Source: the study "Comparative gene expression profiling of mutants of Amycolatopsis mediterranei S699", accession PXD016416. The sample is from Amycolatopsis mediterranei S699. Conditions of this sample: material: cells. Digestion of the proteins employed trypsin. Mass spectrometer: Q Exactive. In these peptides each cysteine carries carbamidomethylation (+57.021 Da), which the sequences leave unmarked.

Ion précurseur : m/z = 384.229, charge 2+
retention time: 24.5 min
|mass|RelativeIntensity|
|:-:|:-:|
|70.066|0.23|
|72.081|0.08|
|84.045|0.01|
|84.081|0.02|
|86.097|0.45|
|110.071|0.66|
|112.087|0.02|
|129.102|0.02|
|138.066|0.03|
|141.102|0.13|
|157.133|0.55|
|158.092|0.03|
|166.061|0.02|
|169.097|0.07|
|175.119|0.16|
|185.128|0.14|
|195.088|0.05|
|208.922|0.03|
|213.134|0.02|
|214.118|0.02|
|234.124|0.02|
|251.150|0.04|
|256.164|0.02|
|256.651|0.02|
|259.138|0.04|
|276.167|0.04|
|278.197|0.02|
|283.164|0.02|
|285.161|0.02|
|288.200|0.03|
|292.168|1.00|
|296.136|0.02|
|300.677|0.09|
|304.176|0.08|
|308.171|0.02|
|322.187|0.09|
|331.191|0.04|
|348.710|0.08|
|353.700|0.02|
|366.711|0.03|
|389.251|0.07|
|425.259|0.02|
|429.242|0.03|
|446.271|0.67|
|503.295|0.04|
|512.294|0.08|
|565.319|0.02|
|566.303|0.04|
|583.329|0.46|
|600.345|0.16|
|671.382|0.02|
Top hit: ALHGLTR (uncertain, 50%); AIHGLTR (uncertain, 50%)
The sequence fits with Ile and with Leu.
Neutral mass: 766.443 Da
Marked peaks for the leading candidate:
ion	m/z
imm(L/I)	86.097
imm(H)	110.071
imm(R-NH3)	112.087
a2	157.133
y1-NH3	158.092
y1	175.119
b2	185.128
int(HG)	195.088
int(LH)	251.150
y2-NH3	259.138
y2	276.167
y5-H2O++	283.164
y5++	292.168
b3-H2O	304.176
int(LHG)	308.171
b3	322.187
y6++	348.710
y3	389.251
y4-NH3	429.242
y4	446.271
y5-H2O	565.319
y5-NH3	566.303
y5	583.329